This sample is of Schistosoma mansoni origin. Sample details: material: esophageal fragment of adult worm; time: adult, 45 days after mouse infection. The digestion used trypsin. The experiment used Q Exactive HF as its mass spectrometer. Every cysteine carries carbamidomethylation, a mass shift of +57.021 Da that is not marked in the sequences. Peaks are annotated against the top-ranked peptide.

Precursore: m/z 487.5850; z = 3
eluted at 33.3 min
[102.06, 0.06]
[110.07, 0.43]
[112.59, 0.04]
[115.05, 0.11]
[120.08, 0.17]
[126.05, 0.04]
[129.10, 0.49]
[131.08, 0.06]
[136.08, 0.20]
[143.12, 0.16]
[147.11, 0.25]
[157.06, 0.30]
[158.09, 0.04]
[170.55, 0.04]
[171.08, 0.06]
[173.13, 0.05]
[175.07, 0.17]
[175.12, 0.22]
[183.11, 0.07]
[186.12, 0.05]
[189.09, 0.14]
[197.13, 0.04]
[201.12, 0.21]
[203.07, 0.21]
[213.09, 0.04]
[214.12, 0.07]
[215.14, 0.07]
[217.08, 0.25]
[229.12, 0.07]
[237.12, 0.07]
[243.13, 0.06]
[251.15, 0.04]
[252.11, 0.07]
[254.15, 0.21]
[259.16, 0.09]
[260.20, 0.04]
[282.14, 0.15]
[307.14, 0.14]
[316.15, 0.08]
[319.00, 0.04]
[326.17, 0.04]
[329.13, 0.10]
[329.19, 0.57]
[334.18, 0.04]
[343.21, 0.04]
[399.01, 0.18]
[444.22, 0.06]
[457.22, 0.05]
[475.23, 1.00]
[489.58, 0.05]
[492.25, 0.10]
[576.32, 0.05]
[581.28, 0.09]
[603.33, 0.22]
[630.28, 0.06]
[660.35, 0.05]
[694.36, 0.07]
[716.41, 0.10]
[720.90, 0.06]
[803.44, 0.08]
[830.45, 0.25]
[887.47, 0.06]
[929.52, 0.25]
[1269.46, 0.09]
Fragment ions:
y1 +K 147.11
y2 +C 307.14
y4 +PA 475.23
y5 +K 603.33
y6 +L 716.41
y7 +N 830.45
y8 +V 929.52
b2 +SD 203.07
b3 +I 316.15
y1-H2O 129.10
y4-H2O 457.22
a2 175.07
internal PAC 329.13
immonium E 102.06
First choice: SDISEVNLKPACK
Certainty: 99%
Competing matches: -
Mods: only the fixed ones
Formula: C61H105N17O22S
Intensity explained: 38%
Bonds covered: 9 of 12
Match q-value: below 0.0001
Protein match: Putative double-stranded rna-binding protein zn72d (A0A3Q0KNA3)
Taxon: Schistosoma mansoni
Observed mass: 1459.733 Da